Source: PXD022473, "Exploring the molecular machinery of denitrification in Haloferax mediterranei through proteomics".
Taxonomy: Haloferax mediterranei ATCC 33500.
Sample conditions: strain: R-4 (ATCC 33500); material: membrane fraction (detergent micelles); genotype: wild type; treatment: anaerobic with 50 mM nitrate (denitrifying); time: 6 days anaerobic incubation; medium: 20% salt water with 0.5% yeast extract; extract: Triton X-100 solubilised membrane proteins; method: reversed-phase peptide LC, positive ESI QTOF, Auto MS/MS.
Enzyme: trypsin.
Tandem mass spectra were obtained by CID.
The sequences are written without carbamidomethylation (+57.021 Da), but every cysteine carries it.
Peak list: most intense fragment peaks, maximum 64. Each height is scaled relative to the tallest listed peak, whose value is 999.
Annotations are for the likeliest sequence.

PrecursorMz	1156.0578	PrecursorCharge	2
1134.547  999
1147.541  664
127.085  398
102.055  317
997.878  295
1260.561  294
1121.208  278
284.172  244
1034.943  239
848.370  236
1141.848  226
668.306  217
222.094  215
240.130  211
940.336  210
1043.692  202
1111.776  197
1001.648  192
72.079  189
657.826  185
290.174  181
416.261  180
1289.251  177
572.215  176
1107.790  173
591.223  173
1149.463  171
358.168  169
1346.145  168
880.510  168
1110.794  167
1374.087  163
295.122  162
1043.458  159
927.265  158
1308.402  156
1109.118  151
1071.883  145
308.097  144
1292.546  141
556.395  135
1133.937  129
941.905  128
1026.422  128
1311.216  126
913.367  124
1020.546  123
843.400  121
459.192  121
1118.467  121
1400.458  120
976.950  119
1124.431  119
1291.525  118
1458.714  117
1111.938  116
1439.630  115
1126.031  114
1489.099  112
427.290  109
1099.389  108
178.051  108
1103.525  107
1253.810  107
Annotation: 668.31 y6; 1020.55 b9; 1147.54 parent-NH3(2+); 102.06 Imm-E
What it could be: {"[+43.0058]-LIEGKAAFFHQGDWAAGMYR": 0.20, "LIEGK[+43.0058]AAFFHQGDWAAGMYR": 0.10}
The site of the modification is ambiguous.